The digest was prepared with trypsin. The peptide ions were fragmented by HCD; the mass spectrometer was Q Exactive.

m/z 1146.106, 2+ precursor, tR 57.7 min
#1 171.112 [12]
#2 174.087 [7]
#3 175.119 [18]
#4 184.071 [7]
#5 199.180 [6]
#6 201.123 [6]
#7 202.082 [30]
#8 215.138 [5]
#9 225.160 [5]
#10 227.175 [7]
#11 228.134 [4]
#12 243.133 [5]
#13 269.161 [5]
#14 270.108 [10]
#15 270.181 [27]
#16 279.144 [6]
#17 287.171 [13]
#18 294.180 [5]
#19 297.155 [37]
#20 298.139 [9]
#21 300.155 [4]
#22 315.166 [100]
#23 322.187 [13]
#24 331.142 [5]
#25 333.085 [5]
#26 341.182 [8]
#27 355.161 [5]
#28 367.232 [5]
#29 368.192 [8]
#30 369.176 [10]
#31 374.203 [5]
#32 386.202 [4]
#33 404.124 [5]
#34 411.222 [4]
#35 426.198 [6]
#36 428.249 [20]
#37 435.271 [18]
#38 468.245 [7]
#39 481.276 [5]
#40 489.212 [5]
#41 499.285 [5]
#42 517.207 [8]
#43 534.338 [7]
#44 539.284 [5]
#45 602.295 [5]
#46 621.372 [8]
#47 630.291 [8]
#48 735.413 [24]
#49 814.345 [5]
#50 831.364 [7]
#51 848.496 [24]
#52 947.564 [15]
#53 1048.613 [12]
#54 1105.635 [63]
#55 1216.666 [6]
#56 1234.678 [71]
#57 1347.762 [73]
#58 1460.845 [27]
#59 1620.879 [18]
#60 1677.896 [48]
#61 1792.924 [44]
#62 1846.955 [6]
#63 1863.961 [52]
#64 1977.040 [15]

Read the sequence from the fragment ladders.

Taking the precursor at m/z 1146.106 with its charge of 2+, we get a neutral mass of 2290.197 Da.

Here is the y series, read from the C-terminus and starting from water plus a proton (19.018):
y1 175.119: +156.101 = R
y2 322.187: +147.068 = F
y3 435.271: +113.084 = L/I
y4 534.338: +99.067 = V
y5 621.372: +87.034 = S
y6 735.413: +114.041 = N
y7 848.496: +113.083 = L/I
y8 947.564: +99.068 = V
y9 1048.613: +101.049 = T
y10 1105.635: +57.022 = G
y11 1234.678: +129.043 = E
y12 1347.762: +113.084 = L/I
y13 1460.845: +113.083 = L/I
y14 1620.879: +160.034 = C(+57.02)
y15 1677.896: +57.017 = G
y16 1792.924: +115.028 = D
y17 1863.961: +71.037 = A
y18 1977.040: +113.079 = L/I
What is left from the last y ion to MH+: 314.16 = a gap, perhaps K + W

b ions in order from the N-terminus, measured from a proton (1.007):
b2 202.082: +201.075 = a gap, perhaps N + S
b3 315.166: +113.084 = L/I
b4 428.249: +113.083 = L/I
b5 499.285: +71.036 = A
b? 831.364: +332.079 = residues not identified by this step

Combined: [201.075]LLADGC[Carbamidomethyl]LLEGTVLNSVLFR. These steps give only the mass of each gap. L stands for leucine or isoleucine, which have the same mass.

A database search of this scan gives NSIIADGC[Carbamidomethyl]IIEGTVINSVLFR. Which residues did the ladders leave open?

201.075 = NS (calculated 201.075)
Peptide mass: 2290.199 Da (calculated).

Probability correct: 99%
Ions assigned: 174.087 = a2; 175.119 = y1; 184.071 = b2-H2O; 199.180 = int. II-CO; 201.123 = int. SI; 202.082 = b2; 215.138 = int. IE-CO; 227.175 = int. II; 228.134 = int. IN; 243.133 = int. IE; 287.171 = a3; 297.155 = b3-H2O; 298.139 = b3-NH3; 300.155 = int. IAD; 315.166 = b3; 322.187 = y2; 331.142 = int. GC[Carbamidomethyl]I; 333.085 = int. DGC[Carbamidomethyl]; 404.124 = int. ADGC[Carbamidomethyl]; 411.222 = b4-NH3; 428.249 = b4; 435.271 = y3; 481.276 = b5-H2O; 499.285 = b5; 534.338 = y4; 621.372 = y5; 735.413 = y6; 814.345 = b8-NH3; 831.364 = b8; 848.496 = y7; 947.564 = y8; 1048.613 = y9; 1105.635 = y10; 1216.666 = y11-H2O; 1234.678 = y11; 1347.762 = y12; 1460.845 = y13; 1620.879 = y14; 1677.896 = y15; 1792.924 = y16; 1863.961 = y17; 1977.040 = y18